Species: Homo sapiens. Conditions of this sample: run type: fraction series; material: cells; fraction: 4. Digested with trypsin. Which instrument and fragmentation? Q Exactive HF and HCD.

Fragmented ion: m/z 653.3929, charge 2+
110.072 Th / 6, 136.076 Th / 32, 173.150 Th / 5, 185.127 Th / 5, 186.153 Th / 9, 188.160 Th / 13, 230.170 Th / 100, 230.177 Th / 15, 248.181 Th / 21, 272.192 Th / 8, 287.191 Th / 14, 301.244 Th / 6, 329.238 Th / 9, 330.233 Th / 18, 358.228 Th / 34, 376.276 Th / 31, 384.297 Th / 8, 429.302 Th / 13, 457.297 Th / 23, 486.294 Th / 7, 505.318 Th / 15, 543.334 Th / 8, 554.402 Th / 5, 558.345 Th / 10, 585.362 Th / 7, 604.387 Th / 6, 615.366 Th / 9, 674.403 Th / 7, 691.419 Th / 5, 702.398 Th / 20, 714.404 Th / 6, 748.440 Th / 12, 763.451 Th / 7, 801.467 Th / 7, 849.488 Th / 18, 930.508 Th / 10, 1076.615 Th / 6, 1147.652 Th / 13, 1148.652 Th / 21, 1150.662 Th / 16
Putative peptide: (+229.16)-GAVTGSVEK(+229.16), probability 0.99
Modified residues: a TMT 6/10/11-plex tag on the N-terminus and a TMT 6/10/11-plex tag on K9; Calculated monoisotopic mass: 1304.7706 Da; Explained intensity: 60%; Cleavages seen: 8 of 8; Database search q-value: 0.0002; Observed mass: 1304.771 Da
Peaks accounted for:
230.170: whole tag
358.228: b2
376.276: y1
457.297: b3
702.398: b6
330.233: a2
849.488: y6
505.318: y2
287.191: b1
429.302: a3
748.440: y5
930.508: b8
558.345: b4
615.366: b5
801.467: b7
674.403: a6
604.387: y3
691.419: y4